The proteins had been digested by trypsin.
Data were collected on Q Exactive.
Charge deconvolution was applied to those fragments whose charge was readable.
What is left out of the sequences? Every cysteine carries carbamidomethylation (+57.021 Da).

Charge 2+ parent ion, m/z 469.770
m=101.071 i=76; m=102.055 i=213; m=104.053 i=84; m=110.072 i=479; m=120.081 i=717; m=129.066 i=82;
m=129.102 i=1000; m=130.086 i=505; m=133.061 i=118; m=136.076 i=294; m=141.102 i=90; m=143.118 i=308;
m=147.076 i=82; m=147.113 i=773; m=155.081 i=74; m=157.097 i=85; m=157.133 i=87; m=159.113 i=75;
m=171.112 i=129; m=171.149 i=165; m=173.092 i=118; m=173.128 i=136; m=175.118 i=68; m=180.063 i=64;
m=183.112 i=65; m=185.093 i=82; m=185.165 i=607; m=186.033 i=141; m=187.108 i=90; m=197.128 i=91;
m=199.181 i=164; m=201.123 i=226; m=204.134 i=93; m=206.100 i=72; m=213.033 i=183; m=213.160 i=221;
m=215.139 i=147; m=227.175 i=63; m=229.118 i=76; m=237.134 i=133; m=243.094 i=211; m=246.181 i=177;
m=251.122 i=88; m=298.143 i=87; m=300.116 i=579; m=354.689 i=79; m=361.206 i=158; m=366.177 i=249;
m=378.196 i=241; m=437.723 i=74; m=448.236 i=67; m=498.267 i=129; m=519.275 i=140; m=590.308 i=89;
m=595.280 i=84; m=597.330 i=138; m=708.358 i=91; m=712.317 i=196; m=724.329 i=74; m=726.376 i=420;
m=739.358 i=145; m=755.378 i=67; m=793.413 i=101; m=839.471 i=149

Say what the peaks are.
{"imm(E)": 102.055, "imm(H)": 110.072, "y1-H2O": 129.102, "y1-NH3": 130.086, "y1": 147.113, "a2": 185.165, "b2": 213.160, "y6-H2O^2": 354.689, "y3": 361.206, "internal EVH": 366.177, "y4": 498.267, "y5": 597.330, "y6-H2O": 708.358, "y6": 726.376, "y7": 839.471}

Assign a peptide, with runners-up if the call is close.
VLEVHVDK, high, 98%

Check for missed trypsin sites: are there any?
None were missed.

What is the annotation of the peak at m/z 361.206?
m/z 361.206, ion y3, the last 3 residues (VDK), charge 1+.

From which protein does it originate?
DnaJ homolog subfamily A member 2 (dnaja2b, Q7ZVS0), residues 218 to 225.